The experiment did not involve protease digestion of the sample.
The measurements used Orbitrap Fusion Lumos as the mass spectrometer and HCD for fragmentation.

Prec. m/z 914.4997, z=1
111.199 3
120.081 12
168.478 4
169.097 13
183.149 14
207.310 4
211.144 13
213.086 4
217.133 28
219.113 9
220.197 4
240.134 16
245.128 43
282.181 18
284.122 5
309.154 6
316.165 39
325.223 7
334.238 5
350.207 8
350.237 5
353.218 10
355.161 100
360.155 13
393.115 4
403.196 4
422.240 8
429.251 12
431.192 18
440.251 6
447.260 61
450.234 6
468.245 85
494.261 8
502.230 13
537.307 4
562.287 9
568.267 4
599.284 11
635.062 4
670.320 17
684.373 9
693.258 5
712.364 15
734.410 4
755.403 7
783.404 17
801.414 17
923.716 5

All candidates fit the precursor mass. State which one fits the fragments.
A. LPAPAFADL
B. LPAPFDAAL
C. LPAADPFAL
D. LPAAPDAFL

Option C: LPAADPFAL. A count of matched b and y ions gives 4 for A, 5 for B, 10 for C and 7 for D.

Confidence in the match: secure
Interpreted peaks: 350.207 = y(3) | 447.260 = y(4) | 562.287 = y(5) | 801.414 = y(8) | 211.144 = b(2) | 282.181 = b(3) | 353.218 = b(4) | 468.245 = b(5) | 712.364 = b(7) | 783.404 = b(8) | 429.251 = y(4)-18 | 450.234 = b(5)-18 | 183.149 = a(2) | 325.223 = a(4) | 440.251 = a(5) | 684.373 = a(7) | 755.403 = a(8) | 240.134 = int(PAA) | 284.122 = int(ADP) | 316.165 = int(PFA) | 355.161 = int(PAAD) | 360.155 = int(DPF) | 431.192 = int(ADPF) | 599.284 = int(PAADPF) | 120.081 = imm F